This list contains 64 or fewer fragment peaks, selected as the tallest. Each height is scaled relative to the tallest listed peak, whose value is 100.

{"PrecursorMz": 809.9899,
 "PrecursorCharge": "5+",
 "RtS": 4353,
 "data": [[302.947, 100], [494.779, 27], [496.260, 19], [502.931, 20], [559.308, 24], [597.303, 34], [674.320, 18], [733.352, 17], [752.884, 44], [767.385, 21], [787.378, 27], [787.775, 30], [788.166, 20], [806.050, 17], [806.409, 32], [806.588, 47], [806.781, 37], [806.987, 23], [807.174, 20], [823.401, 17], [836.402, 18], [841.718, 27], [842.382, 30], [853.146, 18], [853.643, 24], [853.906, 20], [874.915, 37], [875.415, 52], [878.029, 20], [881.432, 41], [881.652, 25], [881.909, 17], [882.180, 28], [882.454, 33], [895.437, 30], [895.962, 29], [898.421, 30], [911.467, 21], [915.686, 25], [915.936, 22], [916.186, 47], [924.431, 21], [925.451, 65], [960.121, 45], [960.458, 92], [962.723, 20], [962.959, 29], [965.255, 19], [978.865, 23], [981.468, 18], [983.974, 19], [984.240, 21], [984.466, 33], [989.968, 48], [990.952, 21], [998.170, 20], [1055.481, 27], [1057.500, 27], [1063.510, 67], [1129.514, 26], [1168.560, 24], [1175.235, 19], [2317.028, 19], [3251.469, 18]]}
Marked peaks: [(494.779, "y8^2+"), (559.308, "y9^2+ +E"), (752.884, "y13^2+"), (874.915, "y15^2+ +ED"), (925.451, "y16^2+ +T"), (989.968, "y17^2+ +E"), (1063.510, "y18^2+ +F"), (841.718, "y21^3+ +EHM"), (898.421, "y23^3+ +AV"), (960.121, "y25^3+ +GK"), (787.378, "y35^5+"), (823.401, "b8"), (924.431, "b9 +T"), (1055.481, "b10 +M"), (1168.560, "b11 +I"), (895.437, "b17^2+"), (597.303, "b17^3+"), (981.468, "y17-NH3^2+"), (806.588, "precursor-NH3^5+"), (875.415, "y15^2+ isotope"), (960.458, "y25^3+ isotope")]
Peptide: ISDAHLADTMIGKAVEHMFETEDGSKDEWRGMVLAR
ID confidence: 0.90
Alternative assignments: -
Modifications: none | Elemental formula: C173H273N49O57S3 | Monoisotopic mass: 4044.9132 Da | Error: -0.0 ppm | Bonds covered: 15 of 35 | From protein: Spindlin-1 (SPIN1, Q9Y657) | Residues: 123-158 | Protein's organism: Homo sapiens | Residues the ladder does not order: S2-D8, G12-K13, A14-V15, E16-H17, E22-D23, G24-D27, W29-R36

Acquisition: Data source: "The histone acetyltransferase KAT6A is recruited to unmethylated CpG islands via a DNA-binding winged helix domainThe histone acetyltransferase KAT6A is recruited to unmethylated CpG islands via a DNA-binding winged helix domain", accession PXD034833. The sample originates from Homo sapiens. Sample details: strain: HEK293; material: cells; extract: FLAG immunoprecipitation. Proteins were proteolysed with trypsin. Tandem mass spectra were obtained on Q Exactive HF by means of HCD fragmentation.